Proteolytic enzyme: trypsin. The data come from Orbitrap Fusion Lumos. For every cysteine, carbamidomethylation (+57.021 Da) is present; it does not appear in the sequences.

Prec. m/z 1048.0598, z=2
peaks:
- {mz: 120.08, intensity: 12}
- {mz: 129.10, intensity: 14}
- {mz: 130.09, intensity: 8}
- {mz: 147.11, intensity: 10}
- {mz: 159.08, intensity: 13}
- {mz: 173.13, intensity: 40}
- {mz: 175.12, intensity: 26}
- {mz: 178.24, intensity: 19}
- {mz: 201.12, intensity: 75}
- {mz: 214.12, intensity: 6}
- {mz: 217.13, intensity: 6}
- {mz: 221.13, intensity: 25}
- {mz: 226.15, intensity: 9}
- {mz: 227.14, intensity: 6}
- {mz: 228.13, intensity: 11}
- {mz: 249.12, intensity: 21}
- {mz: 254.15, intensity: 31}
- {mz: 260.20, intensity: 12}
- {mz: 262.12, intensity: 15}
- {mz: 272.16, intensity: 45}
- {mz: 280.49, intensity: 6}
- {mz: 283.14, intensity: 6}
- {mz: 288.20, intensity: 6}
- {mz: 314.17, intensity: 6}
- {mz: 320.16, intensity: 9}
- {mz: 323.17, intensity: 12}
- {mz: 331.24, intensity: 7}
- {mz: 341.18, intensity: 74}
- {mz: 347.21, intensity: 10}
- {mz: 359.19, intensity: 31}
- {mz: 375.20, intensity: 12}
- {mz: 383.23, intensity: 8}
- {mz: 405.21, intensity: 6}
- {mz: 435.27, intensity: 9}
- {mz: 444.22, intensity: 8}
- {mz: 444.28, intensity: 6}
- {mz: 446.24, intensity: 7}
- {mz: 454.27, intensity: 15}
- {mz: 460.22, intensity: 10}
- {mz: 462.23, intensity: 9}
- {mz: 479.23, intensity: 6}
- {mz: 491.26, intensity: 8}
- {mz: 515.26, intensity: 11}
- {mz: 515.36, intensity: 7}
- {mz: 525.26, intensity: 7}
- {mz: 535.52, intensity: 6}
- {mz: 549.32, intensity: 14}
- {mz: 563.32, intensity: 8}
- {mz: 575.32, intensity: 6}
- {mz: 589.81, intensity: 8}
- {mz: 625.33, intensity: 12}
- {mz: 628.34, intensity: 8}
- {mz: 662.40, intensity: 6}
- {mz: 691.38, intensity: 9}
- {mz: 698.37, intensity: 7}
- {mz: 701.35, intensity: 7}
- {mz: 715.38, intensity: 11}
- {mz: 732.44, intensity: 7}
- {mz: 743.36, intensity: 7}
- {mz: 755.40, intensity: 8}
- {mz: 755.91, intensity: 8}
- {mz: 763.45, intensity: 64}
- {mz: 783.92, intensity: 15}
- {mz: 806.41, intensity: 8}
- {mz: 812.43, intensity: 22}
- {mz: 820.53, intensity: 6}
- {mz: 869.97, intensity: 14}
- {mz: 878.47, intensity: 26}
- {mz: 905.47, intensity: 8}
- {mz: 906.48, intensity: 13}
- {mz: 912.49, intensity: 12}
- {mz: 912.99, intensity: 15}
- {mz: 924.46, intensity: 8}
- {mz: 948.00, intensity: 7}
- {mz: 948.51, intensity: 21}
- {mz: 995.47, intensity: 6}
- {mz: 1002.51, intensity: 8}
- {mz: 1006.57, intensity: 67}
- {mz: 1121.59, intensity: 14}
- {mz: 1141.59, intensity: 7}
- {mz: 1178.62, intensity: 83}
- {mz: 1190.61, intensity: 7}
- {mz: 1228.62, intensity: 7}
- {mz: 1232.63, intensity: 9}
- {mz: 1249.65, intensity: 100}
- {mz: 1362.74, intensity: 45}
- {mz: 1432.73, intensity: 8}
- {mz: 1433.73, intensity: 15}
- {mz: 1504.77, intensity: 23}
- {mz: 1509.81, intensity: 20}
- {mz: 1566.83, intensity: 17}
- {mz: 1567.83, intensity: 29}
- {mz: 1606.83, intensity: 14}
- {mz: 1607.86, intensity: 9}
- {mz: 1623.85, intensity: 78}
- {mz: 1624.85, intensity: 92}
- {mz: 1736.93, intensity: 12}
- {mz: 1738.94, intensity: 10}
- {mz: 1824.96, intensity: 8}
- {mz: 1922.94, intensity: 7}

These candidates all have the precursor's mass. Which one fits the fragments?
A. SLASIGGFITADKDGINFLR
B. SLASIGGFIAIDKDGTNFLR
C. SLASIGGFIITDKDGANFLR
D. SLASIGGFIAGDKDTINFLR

SLASIGGFIAGDKDTINFLR, option D.

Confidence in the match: 99%
Fragment assignments:
120.08 → Imm-F
159.08 → internal-AS
173.13 → a2
175.12 → y1
201.12 → b2
228.13 → internal-IN
254.15 → b3-H2O
262.12 → internal-NF
272.16 → b3
288.20 → y2
341.18 → b4-H2O
359.19 → b4
375.20 → internal-INF
435.27 → y3
454.27 → b5-H2O
549.32 → y4
589.81 → y10(2+)
625.33 → y11(2+)
662.40 → y5
715.38 → b8-H2O
755.40 → y13(2+)
755.91 → y13(2+) M+1
763.45 → y6
783.92 → y14(2+)
812.43 → y15(2+)
878.47 → y7
912.49 → y17(2+)
912.99 → y17(2+) M+1
948.00 → y18(2+)
1006.57 → y8
1121.59 → y9
1178.62 → y10
1232.63 → y11-NH3
1249.65 → y11
1362.74 → y12
1433.73 → b15
1509.81 → y13
1566.83 → y14
1567.83 → y14 M+1
1606.83 → y15-NH3
1623.85 → y15
1624.85 → y15 M+1
1736.93 → y16
Probably co-isolated: TFATGIAGFSHVVDSICAIK/2 at m/z 1047.54, with y1 147.11, b2 249.12, y2 260.20, b3 320.16, y3 331.24, y4 491.26, y6 691.38, y8 905.47, y13 1432.73